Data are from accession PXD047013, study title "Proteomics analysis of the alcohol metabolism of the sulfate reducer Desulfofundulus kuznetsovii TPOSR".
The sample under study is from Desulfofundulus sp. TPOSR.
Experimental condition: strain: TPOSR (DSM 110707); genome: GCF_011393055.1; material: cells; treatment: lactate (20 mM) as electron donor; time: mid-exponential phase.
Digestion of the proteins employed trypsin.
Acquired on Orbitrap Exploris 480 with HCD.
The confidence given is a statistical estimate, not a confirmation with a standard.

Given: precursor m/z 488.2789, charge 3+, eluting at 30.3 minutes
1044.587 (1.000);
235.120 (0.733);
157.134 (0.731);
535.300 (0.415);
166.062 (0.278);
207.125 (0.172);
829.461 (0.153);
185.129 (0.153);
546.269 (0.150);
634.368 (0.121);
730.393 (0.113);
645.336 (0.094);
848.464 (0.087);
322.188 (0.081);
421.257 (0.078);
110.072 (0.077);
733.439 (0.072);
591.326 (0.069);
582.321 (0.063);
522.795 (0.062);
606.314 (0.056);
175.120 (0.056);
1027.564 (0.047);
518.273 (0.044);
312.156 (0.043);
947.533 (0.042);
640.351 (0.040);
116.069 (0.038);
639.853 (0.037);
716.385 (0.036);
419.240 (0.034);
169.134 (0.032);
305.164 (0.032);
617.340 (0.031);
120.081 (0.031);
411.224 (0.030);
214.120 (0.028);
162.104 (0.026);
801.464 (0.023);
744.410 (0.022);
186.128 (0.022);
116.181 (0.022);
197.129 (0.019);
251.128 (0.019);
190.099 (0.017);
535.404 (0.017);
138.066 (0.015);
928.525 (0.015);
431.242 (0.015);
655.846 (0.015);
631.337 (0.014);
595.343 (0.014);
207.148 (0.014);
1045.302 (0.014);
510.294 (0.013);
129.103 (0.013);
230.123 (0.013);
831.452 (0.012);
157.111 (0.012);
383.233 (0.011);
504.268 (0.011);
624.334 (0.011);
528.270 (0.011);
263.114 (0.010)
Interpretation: AIPHPVDVVNVFR, 0.99
Modified residues: none
Molecular formula: C68H107N19O17
Theoretical neutral mass: 1461.8092 Da
Matched intensity: 88%
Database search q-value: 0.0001
Order taken from the database: A1-I2
Peak identities: 110.072: imm(H), 120.081: imm(F), 157.111: y1-H2O, 157.134: a2, 169.134: int PV-CO, 175.120: y1, 185.129: b2, 197.129: int PV, 207.125: int PH-CO, 214.120: int VN, 235.120: int PH, 305.164: y2-NH3, 312.156: int PVD, 322.188: y2, 411.224: int PVDV, 419.240: b4, 421.257: y3, 431.242: int PHPV, 510.294: int PVDVV, 518.273: y4-NH3, 522.795: y9++, 535.300: y4, 546.269: int PHPVD, 582.321: y10-H2O++, 591.326: y10++, 617.340: y5-NH3, 624.334: int PVDVVN, 631.337: y11-NH3++, 634.368: y5, 639.853: y11++, 640.351: y11++ M+1, 645.336: int PHPVDV, 730.393: b7, 733.439: y6, 801.464: a8, 829.461: b8, 848.464: y7, 928.525: b9, 947.533: y8, 1027.564: y9-NH3, 1044.587: y9